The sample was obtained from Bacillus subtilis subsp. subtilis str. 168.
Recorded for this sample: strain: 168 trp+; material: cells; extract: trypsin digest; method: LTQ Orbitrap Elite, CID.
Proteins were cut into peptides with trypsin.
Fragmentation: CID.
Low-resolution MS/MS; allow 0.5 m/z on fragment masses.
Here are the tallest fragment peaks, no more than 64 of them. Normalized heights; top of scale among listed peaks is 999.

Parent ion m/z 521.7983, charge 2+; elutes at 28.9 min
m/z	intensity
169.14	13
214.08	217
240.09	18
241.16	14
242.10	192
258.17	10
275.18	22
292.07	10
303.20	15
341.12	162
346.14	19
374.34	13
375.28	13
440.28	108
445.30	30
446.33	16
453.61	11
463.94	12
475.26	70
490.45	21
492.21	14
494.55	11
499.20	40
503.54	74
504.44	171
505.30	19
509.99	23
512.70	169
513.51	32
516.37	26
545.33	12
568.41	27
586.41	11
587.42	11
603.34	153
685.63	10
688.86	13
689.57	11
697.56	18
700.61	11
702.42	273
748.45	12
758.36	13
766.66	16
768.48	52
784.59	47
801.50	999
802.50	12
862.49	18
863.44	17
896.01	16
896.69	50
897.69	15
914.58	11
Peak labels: 275.18 = y2, 475.26 = y4, 603.34 = y5, 702.42 = y6, 801.50 = y7, 242.10 = b2, 341.12 = b3, 440.28 = b4, 568.41 = b5, 768.48 = b7, 214.08 = a2, 512.70 = p-H2O++, 802.50 = y7 isotope
Proposed sequence: (+57.02)-AIVVQEAQK, probable
Modifications: carbamidomethylation on the N-terminus
Elemental formula: C45H79N13O15
Monoisotopic mass: 1041.5819 Da
Error: +0.2 ppm
Intensity explained: 72%
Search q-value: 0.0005
Organism: Bacillus subtilis
Order not fixed by the main ion series: A1-I2, E6-A7, Q8-K9